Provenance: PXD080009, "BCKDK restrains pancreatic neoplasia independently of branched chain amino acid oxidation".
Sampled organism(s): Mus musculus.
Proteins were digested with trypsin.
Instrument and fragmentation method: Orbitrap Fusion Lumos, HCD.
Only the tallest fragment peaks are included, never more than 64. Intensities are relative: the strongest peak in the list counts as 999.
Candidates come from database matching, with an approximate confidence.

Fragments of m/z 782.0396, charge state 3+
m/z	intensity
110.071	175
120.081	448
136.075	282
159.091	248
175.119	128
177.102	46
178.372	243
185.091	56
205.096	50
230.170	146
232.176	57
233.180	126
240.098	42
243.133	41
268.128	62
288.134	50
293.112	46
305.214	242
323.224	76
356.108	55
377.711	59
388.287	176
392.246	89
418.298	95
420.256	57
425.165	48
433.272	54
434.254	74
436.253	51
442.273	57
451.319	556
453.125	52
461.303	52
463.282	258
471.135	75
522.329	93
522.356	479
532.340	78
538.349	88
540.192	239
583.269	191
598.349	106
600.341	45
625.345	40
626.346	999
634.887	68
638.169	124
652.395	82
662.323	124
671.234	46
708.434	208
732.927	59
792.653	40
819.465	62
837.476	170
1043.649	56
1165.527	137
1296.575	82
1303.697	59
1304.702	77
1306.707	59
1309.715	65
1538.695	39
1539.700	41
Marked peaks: 136.075 (immonium Y), 159.091 (immonium W), 243.133 (IE internal), 305.214 (cleaved tag), 392.246 (b1), 451.319 (y1), 463.282 (b2), 522.356 (y2), 598.349 (a3), 626.346 (b3), 638.169 (PS[Phospho]EED internal), 708.434 (y3), 819.465 (y4-H2O), 837.476 (y4), 1165.527 (b8-H3PO4), 1296.575 (b9-H3PO4), 1538.695 (b11-H3PO4), 1539.700 (b11-H3PO4 M+1)
Shortlist: {"[TMTpro]-SAYPS[Phospho]EEDMIEWAK[TMTpro]": 0.99}
Modifications: a TMTpro tag on the N-terminus, phosphorylation on S5 and a TMTpro tag on K14; Formula: C89[13C]14H157N18[15N]4O35PS; Precursor mass error: -0.9 ppm; Share of listed intensity explained: 50%; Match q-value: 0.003; Taxon: Mus musculus; Neutral mass: 2343.097 Da